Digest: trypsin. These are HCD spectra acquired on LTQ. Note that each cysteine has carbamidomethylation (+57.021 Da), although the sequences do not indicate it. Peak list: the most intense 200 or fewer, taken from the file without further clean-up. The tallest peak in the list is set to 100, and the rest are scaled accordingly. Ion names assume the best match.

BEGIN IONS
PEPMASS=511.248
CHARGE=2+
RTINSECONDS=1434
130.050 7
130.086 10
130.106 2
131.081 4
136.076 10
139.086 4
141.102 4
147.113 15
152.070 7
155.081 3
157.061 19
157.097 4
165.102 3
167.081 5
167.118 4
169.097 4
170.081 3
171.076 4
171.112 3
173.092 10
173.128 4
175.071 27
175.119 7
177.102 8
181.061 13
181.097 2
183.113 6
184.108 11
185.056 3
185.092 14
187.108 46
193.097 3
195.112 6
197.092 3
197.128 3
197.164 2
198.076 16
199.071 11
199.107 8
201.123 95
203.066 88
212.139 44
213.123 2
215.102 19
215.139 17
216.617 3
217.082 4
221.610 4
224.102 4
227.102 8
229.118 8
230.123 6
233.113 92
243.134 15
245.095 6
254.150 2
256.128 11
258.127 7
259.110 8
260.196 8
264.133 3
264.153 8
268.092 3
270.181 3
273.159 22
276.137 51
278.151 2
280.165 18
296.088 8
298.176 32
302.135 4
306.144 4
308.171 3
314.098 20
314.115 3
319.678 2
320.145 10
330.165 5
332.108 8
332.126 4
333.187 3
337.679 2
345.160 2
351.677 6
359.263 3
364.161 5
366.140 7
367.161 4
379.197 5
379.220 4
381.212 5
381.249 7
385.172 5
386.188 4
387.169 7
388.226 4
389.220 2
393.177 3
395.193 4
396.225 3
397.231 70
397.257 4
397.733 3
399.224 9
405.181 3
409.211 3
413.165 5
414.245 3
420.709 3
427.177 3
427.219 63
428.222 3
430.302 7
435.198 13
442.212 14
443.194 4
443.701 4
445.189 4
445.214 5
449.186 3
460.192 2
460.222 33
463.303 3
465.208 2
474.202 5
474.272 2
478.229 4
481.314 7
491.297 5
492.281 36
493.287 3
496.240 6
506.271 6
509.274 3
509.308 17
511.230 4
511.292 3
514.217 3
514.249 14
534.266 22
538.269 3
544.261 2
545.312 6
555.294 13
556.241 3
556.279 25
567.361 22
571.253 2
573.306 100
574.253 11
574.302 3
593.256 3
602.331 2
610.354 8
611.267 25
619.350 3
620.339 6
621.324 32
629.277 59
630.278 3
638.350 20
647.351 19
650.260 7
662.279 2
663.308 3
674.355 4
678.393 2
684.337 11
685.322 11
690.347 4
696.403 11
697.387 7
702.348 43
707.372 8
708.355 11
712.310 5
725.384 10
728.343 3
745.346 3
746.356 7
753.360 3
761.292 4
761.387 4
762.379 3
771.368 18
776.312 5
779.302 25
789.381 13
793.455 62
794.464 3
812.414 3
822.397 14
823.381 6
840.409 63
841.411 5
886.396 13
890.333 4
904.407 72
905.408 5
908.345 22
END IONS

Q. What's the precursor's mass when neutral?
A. Multiplying (m/z − 1.00728) by 2 gives a neutral mass of 1020.481 Da.

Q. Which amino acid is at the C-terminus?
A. Residue: valine (V).

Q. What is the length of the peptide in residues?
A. 9 residues.

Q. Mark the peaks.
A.
m/z 233.113: y2 +DV
m/z 320.145: y3 +S
m/z 449.186: y4 +E
m/z 746.356: y7 +PSI
m/z 276.137: b2 +KM[+15.9949]
m/z 460.222: b4 +PS
m/z 573.306: b5 +I
m/z 702.348: b6 +E
m/z 351.677: b6(2+)
m/z 789.381: b7 +S
m/z 395.193: b7(2+)
m/z 904.407: b8 +D
m/z 215.102: y2-H2O
m/z 302.135: y3-H2O
m/z 544.261: y5-H2O
m/z 728.343: y7-H2O
m/z 212.139: b2-CH4SO
m/z 258.127: b2-H2O
m/z 259.110: b2-NH3
m/z 396.225: b4-CH4SO
m/z 442.212: b4-H2O
m/z 443.194: b4-NH3
m/z 221.610: b4-H2O(2+)
m/z 509.308: b5-CH4SO
m/z 555.294: b5-H2O
m/z 556.279: b5-NH3
m/z 278.151: b5-H2O(2+)
m/z 638.350: b6-CH4SO
m/z 684.337: b6-H2O
m/z 685.322: b6-NH3
m/z 725.384: b7-CH4SO
m/z 771.368: b7-H2O
m/z 386.188: b7-H2O(2+)
m/z 840.409: b8-CH4SO
m/z 886.396: b8-H2O
m/z 443.701: b8-H2O(2+)
m/z 545.312: a5
m/z 674.355: a6
m/z 761.387: a7
m/z 280.165: int. PSI-H2O
m/z 298.176: int. PSI
m/z 314.098: int. ESD-H2O
m/z 314.115: int. M[+15.9949]PS-H2O
m/z 330.165: int. SIE
m/z 332.108: int. ESD
m/z 332.126: int. M[+15.9949]PS
m/z 427.219: int. PSIE
m/z 445.214: int. M[+15.9949]PSI
m/z 514.249: int. PSIES
m/z 629.277: int. PSIESD
m/z 428.222: int. PSIE isotope
m/z 630.278: int. PSIESD isotope
m/z 841.411: b8-CH4SO isotope
m/z 905.408: b8 isotope

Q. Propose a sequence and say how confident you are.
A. KM[+15.9949]PSIESDV (99%)
Looks chimeric with: DLPEHAVLK [z=2] - y1 147.113, b2 229.118, y2 260.196, y3 359.263, y4 430.302, y5 567.361, b6 663.308, y6 696.403, b7 762.379, y7 793.455